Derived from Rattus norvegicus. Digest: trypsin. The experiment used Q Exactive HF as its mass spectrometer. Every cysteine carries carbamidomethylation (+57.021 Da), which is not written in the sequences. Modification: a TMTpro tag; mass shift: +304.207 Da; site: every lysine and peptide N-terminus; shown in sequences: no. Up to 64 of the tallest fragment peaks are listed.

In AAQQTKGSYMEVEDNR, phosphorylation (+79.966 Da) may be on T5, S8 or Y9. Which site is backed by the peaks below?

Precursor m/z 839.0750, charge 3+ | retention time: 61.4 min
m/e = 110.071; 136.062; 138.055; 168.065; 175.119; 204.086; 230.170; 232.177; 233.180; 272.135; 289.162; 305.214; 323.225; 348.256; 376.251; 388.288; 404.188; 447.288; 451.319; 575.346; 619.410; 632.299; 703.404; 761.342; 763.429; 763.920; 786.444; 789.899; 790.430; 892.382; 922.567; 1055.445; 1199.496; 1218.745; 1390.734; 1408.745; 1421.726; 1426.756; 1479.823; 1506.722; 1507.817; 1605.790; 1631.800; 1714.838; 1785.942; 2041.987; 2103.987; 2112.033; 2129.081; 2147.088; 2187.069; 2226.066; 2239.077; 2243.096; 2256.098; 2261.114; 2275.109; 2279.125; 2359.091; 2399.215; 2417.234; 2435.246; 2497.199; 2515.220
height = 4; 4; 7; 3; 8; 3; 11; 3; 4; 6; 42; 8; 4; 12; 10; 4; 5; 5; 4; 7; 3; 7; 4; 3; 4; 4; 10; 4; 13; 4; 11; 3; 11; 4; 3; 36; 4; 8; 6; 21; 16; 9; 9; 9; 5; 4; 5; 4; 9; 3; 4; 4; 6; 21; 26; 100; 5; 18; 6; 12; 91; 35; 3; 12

Localization to T5 is in line with y10 at 1199.496 and y11 at 1631.800; localization to S8 is not. When tested against y8 at 1055.445, y10 at 1199.496 and y11 at 1631.800, the placement at T5 holds and the placement at Y9 does not. The modification is located at T5, i.e. AAQQT(+79.97)KGSYMEVEDNR.

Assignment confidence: high
Ions assigned: 175.12: y1; 272.14: y2-NH3; 289.16: y2; 305.21: cleaved tag; 348.26: a1; 376.25: b1; 404.19: y3; 447.29: b2; 575.35: b3; 632.30: y5; 703.40: b4; 761.34: y6; 763.43: b9-H3PO4++; 786.44: b5-H3PO4; 892.38: y7; 1055.45: y8; 1199.50: y10; 1218.75: b6-H3PO4; 1631.80: y11; 1714.84: y12-H3PO4; 1785.94: b11-H3PO4; 2041.99: y15-H3PO4; 2112.03: b13; 2129.08: b14-H3PO4; 2515.22: p